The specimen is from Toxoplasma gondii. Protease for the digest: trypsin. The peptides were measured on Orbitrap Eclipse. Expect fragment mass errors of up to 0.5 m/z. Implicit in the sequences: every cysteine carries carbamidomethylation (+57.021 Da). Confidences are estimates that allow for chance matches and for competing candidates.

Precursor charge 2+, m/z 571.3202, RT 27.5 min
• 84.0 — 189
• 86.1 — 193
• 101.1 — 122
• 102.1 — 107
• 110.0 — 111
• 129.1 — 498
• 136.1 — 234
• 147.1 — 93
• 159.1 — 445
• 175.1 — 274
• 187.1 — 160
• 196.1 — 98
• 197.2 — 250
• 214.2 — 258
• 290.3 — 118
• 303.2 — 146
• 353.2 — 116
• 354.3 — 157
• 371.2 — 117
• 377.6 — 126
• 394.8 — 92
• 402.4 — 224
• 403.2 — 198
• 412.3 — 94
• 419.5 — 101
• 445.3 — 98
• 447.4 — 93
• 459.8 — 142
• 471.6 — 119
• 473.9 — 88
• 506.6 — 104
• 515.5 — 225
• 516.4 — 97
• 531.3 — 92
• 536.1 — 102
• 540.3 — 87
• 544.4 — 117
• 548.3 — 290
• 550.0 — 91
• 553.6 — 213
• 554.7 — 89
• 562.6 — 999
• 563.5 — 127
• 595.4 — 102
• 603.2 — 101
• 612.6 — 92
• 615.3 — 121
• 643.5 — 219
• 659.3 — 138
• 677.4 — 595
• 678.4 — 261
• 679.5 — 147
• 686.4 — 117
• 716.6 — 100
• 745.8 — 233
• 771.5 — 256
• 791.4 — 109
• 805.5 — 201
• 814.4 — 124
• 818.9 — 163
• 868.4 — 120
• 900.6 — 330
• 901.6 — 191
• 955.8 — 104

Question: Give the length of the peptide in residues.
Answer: Residue count: 9.

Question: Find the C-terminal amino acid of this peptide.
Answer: The residue is arginine (R).

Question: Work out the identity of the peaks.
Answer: 86.1 [L/I immonium], 175.1 [y1], 214.2 [a2], 303.2 [y2], 353.2 [b3-18], 354.3 [b3-17], 371.2 [b3], 402.4 [y3], 515.5 [y4], 516.4 [y4 isotope], 562.6 [parent-18^2+], 643.5 [y5], 771.5 [y6], 900.6 [y7], 901.6 [y7 isotope]

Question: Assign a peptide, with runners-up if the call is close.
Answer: QLEQQLVQR
Confidence: 99%

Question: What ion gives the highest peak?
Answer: At m/z 562.6: parent-18^2+, corresponding to the whole peptide after loss of water.

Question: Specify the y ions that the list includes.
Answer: y1, y2, y3, y4, y5, y6 and y7.